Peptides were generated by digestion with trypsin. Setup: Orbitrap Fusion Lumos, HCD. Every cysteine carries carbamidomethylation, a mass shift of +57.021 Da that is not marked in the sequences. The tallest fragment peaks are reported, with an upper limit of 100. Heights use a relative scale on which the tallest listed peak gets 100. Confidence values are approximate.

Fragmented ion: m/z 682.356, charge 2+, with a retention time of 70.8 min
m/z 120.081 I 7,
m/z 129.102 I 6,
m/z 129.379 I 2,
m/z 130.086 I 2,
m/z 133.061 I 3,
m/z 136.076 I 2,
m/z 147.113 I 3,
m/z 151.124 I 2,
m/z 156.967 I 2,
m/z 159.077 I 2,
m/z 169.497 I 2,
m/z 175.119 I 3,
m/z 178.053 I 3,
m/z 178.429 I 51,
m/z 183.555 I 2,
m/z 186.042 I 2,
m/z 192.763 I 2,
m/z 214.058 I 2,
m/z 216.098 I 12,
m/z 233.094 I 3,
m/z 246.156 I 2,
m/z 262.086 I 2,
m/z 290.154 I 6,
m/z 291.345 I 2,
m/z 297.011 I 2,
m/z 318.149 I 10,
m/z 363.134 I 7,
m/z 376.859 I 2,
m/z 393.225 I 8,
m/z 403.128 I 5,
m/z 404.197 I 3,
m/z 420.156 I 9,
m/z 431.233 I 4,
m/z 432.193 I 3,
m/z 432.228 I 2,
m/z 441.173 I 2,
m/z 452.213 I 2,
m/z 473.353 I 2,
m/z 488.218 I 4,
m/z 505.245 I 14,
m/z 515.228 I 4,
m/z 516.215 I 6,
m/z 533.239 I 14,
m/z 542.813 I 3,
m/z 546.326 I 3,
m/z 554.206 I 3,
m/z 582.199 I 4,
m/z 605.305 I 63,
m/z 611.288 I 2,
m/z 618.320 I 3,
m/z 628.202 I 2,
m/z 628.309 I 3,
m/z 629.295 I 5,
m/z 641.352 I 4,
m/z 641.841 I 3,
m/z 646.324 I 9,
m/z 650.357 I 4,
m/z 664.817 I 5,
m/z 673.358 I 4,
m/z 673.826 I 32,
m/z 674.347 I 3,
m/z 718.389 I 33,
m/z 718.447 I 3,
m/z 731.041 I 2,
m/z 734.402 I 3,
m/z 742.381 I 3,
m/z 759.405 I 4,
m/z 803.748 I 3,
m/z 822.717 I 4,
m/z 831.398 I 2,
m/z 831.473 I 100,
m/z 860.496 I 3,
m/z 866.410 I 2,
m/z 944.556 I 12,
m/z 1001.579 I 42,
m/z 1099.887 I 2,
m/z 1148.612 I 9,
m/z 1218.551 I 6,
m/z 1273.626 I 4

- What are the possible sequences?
  TNM[+15.9949]GIIIPDFAR (confidence 0.99)

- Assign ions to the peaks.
  - y1, 175.119
- y2, 246.156
- y3, 393.225
- y5, 605.305
- y6, 718.389
- y7, 831.473
- y8, 944.556
- y9, 1001.579
- y10, 1148.612
- b2, 216.098
- b3, 363.134
- b4, 420.156
- b5, 533.239
- b6, 646.324
- b7, 759.405
- b4-17, 403.128
- b5-18, 515.228
- b5-17, 516.215
- b6-18, 628.309
- b6-17, 629.295
- b7-17, 742.381
- a5, 505.245
- p-64^2, 650.357
- NM[+15.9949] internal, 262.086
- M[+15.9949]GI internal, 318.149
- M[+15.9949]GII internal, 431.233
- NM[+15.9949]GI internal, 432.193
- imm(F), 120.081

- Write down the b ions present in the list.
  b2, b3, b4, b5, b6 and b7.